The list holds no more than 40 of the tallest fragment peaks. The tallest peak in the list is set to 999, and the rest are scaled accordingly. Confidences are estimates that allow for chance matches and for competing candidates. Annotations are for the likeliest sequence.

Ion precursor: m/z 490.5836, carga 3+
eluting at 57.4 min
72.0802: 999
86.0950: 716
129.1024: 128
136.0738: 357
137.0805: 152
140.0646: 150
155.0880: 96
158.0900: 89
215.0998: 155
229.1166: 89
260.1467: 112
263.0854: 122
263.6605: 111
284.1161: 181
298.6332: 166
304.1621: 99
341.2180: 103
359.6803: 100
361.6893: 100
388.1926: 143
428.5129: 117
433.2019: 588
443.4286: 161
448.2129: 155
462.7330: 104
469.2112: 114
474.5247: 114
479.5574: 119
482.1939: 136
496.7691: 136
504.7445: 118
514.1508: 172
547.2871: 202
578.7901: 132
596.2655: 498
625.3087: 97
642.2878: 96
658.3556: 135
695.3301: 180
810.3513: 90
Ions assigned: 304.1621 -> y2 | 433.2019 -> y3 | 596.2655 -> y4 | 298.6332 -> y4 2+ | 695.3301 -> y5 | 810.3513 -> y6 | 448.2129 -> b3 | 547.2871 -> b4 | 388.1926 -> b6 2+ | 158.0900 -> y1-NH3 | 215.0998 -> internal DV | 229.1166 -> internal LD | 72.0802 -> immonium V | 86.0950 -> immonium L/I | 136.0738 -> immonium Y
Plausible peptides:
  FEK(carb)VLDVYEER: more likely than not
  (carb)-FEKVLDVYEER: less likely
Protein match: glutathione transferase (L484_009075, W9QWQ9)
Position in protein: 142-152
Measured neutral mass: 1468.729 Da

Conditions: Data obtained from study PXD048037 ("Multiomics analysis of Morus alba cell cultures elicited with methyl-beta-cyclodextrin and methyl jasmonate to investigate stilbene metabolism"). Sampled organism(s): Morus alba. Experimental condition: material: suspension culture cells; extract: total protein, phenol extraction, tryptic digest. Protease used: trypsin. Instrument: 6550 iFunnel Q-TOF LC/MS; fragmentation: CID.